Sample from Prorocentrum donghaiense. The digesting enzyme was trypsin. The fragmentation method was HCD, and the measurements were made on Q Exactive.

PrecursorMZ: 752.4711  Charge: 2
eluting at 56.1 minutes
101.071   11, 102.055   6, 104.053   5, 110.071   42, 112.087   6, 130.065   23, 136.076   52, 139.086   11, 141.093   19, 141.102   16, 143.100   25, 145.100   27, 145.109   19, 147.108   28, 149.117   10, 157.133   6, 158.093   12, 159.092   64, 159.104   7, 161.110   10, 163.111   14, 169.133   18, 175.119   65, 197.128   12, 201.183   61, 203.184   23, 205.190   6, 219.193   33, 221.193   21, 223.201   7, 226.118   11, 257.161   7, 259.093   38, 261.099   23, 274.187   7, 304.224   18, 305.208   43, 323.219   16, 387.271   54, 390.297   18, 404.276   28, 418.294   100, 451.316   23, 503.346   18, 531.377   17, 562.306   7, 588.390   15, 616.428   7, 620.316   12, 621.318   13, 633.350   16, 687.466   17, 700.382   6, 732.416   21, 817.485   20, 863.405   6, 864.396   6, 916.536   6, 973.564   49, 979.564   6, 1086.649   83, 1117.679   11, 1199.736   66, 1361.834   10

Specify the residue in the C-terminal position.
Arginine [R].

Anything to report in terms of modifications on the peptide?
Yes. On the peptide: an iTRAQ 8-plex tag on the N-terminus.

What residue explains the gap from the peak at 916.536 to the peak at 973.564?
Observed 57.028, residue mass 57.021, matched to glycine (G).

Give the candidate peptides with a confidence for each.
[iTRAQ8plex]-IIGVTTLDIVR
ID confidence: near certain, 99%

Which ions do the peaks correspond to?
175.119 (y1); 274.187 (y2); 387.271 (y3); 817.485 (y7); 916.536 (y8); 973.564 (y9); 1086.649 (y10); 418.294 (b1); 531.377 (b2); 687.466 (b4); 1117.679 (b8); 158.093 (y1-NH3); 257.161 (y2-NH3); 390.297 (a1); 112.087 (imm R-NH3)

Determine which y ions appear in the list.
y1, y2, y3, y7, y8, y9 and y10.

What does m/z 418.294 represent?
mz=418.294; ion=b1; description=the first residue (I), charge 1+